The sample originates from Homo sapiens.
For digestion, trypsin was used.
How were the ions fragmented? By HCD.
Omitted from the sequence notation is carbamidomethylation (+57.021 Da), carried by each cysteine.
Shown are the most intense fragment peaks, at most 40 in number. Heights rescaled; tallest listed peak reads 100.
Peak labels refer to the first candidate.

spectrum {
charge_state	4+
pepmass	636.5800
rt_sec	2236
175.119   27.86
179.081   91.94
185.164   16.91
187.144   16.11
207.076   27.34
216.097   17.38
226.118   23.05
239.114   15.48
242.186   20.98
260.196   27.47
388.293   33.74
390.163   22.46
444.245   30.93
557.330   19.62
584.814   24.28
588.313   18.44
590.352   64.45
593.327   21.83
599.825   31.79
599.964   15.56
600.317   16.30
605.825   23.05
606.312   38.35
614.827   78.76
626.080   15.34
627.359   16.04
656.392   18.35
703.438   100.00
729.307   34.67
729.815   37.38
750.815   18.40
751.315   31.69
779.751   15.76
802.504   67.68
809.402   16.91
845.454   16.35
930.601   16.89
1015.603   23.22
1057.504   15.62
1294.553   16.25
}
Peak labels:
- 179.08: a1
- 207.08: b1
- 242.19: y2-H2O
- 260.20: y2
- 388.29: y3
- 444.25: internal LSDK
- 590.35: y5
- 703.44: y6
- 750.82: b11(2+)
- 751.32: b11(2+) 13C
- 779.75: y19(3+)
- 802.50: y7
- 930.60: y8
Putative peptide: (+43.01)-YSQKEDRYEEEIKVLSDKLK
Match confidence: 0.90
Chemical formula: C111H179N29O39
Monoisotopic mass: 2542.2915 Da
Error: -0.2 ppm
Bonds covered: 8 of 19
Protein's organism: Homo sapiens
Measured neutral mass: 2542.291 Da
Stretches of unproven order: S2-E11, S16-D17, L19-K20